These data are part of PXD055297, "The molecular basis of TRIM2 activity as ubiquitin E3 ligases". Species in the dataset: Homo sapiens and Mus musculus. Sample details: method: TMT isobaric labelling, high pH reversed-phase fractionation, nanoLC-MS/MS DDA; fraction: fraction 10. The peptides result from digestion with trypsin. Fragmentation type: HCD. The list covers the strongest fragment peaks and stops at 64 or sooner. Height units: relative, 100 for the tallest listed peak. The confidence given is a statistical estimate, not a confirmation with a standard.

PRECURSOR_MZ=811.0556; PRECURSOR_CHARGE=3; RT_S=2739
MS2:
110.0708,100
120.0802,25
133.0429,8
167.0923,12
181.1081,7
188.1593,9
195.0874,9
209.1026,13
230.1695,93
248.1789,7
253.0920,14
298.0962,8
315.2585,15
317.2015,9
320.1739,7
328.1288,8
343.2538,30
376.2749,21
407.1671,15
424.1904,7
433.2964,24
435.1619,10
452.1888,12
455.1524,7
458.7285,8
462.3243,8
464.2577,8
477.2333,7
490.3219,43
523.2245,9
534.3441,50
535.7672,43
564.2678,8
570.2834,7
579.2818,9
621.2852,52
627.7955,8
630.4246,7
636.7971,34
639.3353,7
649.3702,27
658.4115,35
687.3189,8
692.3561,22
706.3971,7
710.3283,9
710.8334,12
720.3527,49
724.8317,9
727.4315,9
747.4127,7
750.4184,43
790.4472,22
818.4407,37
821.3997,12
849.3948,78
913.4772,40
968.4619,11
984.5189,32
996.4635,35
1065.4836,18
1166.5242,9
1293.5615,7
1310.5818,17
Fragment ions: 376.2749 is y(1) +K(+229.16), 433.2964 is y(2) +G, 534.3441 is y(3) +T, 649.3702 is y(4) +D, 750.4184 is y(5) +T, 913.4772 is y(6) +Y, 984.5189 is y(7) +A, 317.2015 is b(1) +(+229.16)-S, 477.2333 is b(2) +C(+57.02), 564.2678 is b(3) +S, 621.2852 is b(4) +G, 720.3527 is b(5) +V, 849.3948 is b(6) +E, 996.4635 is b(7) +F, 1065.4836 is b(8) +S(-18.01), 1166.5242 is b(9) +T, 1310.5818 is b(11) +SG, 692.3561 is a(5), 821.3997 is a(6), 968.4619 is a(7), 167.0923 is internal-GH-CO, 181.1081 is internal-HA-CO, 195.0874 is internal-GH, 209.1026 is internal-HA, 110.0708 is immonium H, 120.0802 is immonium F, 133.0429 is immonium C(cam), 230.1695 is whole tag
Top candidate: (+229.16)-SC(+57.02)SGVEFS(-18.01)TSGHAYTDTGK(+229.16) (favoured, 65%); else (+229.16)-SC(+57.02)SGVEFSTS(-18.01)GHAYTDTGK(+229.16) (outside chance, 20%); else (+229.16)-SC(+57.02)SGVEFST(-18.01)SGHAYTDTGK(+229.16) (outside chance, 5%)
Too few site-determining ions to place the modification firmly.